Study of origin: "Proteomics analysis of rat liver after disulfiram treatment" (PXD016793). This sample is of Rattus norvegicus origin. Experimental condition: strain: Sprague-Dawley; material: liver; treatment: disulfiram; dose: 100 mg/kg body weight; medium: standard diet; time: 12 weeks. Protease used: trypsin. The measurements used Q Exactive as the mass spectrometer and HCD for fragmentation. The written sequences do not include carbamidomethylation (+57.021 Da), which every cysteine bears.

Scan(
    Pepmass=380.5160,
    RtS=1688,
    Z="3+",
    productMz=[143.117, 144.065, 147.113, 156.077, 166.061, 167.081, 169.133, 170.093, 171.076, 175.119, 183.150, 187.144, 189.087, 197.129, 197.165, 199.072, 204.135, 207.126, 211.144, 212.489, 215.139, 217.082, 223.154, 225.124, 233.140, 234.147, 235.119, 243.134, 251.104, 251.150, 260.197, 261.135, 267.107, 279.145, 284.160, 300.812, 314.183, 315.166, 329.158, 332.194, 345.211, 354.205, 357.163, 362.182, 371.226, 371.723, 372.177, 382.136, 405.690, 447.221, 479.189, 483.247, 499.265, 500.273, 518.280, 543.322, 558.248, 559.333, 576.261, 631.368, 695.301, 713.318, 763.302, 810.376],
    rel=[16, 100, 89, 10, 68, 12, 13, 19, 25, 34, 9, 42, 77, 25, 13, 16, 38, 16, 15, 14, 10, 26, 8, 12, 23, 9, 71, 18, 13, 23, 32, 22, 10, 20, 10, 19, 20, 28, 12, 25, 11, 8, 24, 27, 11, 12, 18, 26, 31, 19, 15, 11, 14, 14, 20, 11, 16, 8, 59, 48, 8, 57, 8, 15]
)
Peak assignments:
* 147.11 = y1
* 204.14 = y2
* 332.19 = y3
* 447.22 = y4
* 576.26 = y5
* 713.32 = y6
* 357.16 = y6++
* 810.38 = y7
* 405.69 = y7++
* 217.08 = b2
* 314.18 = y3-H2O
* 315.17 = y3-NH3
* 558.25 = y5-H2O
* 199.07 = b2-H2O
* 189.09 = a2
* 382.14 = int(HED)
* 479.19 = int(PHED)
Match: DTLPHEDQGK
Certainty: very strong
Other candidates: n/a
Modifications: none | Monoisotopic mass: 1138.5255 Da | Precursor error: +0.6 ppm | Explained intensity: 37% | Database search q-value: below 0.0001 | Residues whose order the peaks leave open: D1-T2